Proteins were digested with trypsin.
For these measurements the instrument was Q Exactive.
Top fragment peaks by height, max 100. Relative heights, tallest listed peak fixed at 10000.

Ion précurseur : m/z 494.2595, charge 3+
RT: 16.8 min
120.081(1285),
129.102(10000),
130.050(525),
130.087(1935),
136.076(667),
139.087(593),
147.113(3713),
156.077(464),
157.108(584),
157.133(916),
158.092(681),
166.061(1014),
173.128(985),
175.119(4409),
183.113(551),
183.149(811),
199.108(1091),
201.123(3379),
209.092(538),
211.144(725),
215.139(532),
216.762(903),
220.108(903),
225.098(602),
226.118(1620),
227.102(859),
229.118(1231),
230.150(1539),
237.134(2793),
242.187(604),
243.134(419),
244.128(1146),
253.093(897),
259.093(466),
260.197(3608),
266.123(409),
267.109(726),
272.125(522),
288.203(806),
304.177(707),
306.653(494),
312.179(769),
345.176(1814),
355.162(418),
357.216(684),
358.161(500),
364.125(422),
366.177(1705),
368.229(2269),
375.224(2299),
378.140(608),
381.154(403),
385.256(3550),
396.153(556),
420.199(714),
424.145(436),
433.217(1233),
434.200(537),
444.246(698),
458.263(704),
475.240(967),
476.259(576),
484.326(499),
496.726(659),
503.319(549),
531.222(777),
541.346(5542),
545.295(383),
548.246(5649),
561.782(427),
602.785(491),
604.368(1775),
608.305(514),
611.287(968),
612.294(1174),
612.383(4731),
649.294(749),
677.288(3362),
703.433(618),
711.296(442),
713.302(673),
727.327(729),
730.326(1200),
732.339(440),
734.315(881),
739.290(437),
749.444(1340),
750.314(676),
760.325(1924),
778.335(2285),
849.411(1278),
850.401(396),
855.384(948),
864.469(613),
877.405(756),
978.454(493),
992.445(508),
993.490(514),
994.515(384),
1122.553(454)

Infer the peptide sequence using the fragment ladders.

Since the precursor at m/z 494.2595 has charge 3+, its neutral mass is 1479.757 Da.

y series (read from the C-terminus; start 19.018, water plus a proton):
y1 147.113: +128.095 = K
y2 260.197: +113.084 = L/I
y3 375.224: +115.027 = D
y4 503.319: +128.095 = K
y5 604.368: +101.049 = T
y6 703.433: +99.065 = V
Taking the last y ion from MH+ leaves 777.33 = an open gap

Series: b; read from: N-terminus; start: a proton (1.007):
b2 304.177: +303.170 = a gap that could be F + R
b3 433.217: +129.040 = E
b4 548.246: +115.029 = D
b5 677.288: +129.042 = E
b6 778.335: +101.047 = T
b7 877.405: +99.070 = V
b8 978.454: +101.049 = T

These singly charged ions give only part of the sequence: <gap 303.170>EDETVTKDLK. Each L may be isoleucine.

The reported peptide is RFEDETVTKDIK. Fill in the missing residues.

303.170 Da is RF, whose residues add up to 303.170.
Calculated mass 1479.757 Da; observed 1479.757 Da.

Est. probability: 99%
Ion assignments: immonium F at 120.081, y1-H2O at 129.102, y1-NH3 at 130.087, y1 at 147.113, y2-H2O at 242.187, y2 at 260.197, b2 at 304.177, int. TKD at 345.176, y3-H2O at 357.216, y3 at 375.224, b3 at 433.217, int. VTKD at 444.246, y8-H2O++ at 458.263, y4 at 503.319, b4-NH3 at 531.222, b4 at 548.246, y5 at 604.368, b10++ at 611.287, a5 at 649.294, b5 at 677.288, y6 at 703.433, b6-H2O at 760.325, b6 at 778.335, a7 at 849.411, b7 at 877.405, b8 at 978.454